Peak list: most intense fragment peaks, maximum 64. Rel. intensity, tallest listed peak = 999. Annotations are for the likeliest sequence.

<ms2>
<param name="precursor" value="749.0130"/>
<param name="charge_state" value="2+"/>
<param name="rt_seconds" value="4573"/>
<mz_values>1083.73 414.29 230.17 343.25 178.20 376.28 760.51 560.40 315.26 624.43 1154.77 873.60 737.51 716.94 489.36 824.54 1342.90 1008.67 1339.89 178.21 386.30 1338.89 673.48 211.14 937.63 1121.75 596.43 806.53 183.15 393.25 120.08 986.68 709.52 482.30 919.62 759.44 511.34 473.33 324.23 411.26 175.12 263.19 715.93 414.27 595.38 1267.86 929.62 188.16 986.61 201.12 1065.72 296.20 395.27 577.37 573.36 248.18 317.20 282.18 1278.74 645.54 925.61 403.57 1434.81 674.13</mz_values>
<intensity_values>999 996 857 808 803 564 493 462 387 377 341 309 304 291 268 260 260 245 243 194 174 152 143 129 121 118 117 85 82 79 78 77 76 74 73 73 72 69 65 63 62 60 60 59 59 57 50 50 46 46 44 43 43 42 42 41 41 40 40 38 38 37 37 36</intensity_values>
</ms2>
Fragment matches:
376.28 y1
489.36 y2
560.40 y3
673.48 y4
760.51 y5
873.60 y6
986.68 y7
1083.73 y8
1154.77 y9
343.25 b1
414.29 b2
511.34 b3
624.43 b4
737.51 b5
824.54 b6
937.63 b7
1008.67 b8
1121.75 b9
1065.72 y8-18
806.53 b6-18
919.62 b7-18
315.26 a1
386.30 a2
596.43 a4
709.52 a5
183.15 internal-PL-28
201.12 internal-IS
211.14 internal-PL
282.18 internal-APL
324.23 internal-PLI
395.27 internal-APLI
411.26 internal-PLIS
595.38 internal-PLISIA
230.17 cleaved tag
Matches:
1. (tmt)-LAPLISIALK(tmt) [very high, 99%]
PTMs: a TMT 6/10/11-plex tag on the N-terminus and a TMT 6/10/11-plex tag on K10
Formula: C66[13C]8H131N13[15N]2O16
Explained intensity: 74%
Protein's organism: Mus musculus
Precursor neutral mass: 1496.011 Da
Peptide ends: one end was not made by the enzyme
Stretches of unproven order: none

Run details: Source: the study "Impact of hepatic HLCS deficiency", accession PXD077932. In terms of species, the sample is from Mus musculus. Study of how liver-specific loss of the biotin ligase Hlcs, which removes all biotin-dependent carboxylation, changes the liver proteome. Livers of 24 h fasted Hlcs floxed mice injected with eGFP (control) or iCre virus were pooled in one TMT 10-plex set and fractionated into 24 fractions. Cleaved with trypsin. Instrument: Orbitrap Fusion Lumos; fragmentation: HCD.